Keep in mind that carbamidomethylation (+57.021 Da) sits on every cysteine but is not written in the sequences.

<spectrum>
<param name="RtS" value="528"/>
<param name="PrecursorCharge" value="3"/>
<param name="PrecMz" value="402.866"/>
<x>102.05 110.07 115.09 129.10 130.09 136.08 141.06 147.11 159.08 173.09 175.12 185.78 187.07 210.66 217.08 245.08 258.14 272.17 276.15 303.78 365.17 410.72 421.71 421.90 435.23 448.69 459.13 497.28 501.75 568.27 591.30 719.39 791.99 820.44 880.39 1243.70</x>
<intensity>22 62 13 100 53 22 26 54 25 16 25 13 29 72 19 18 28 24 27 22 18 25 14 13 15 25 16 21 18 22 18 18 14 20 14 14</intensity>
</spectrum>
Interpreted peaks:
- y1, 147.11
- y2, 276.15
- y5, 591.30
- y6, 719.39
- y7, 820.44
- y7(2+), 410.72
- y10(2+), 568.27
- b2, 187.07
- y1-H2O, 129.10
- y1-NH3, 130.09
- y2-H2O, 258.14
- y9-H2O(2+), 501.75
- a2, 159.08
- immonium E, 102.05
Best candidate: ADEATKDSLEK (confident, 99%)
Modified residues: none | Formula: C49H83N13O22 | Intensity explained: 48% | Backbone bonds with an ion: 7 of 10 | From protein: Major antigen-like (LOC116302485, A0A6P8ILG1) | Protein positions: 733-743 | Order taken from the database: E3-A4, D7-L9

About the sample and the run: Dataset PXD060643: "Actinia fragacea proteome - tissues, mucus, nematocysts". Sample organism: Actinia fragacea. Sample details: extract: SDT buffer protein extract, trypsin digest. Proteolysis: trypsin. Instrument = Q Exactive HF; fragmentation = HCD.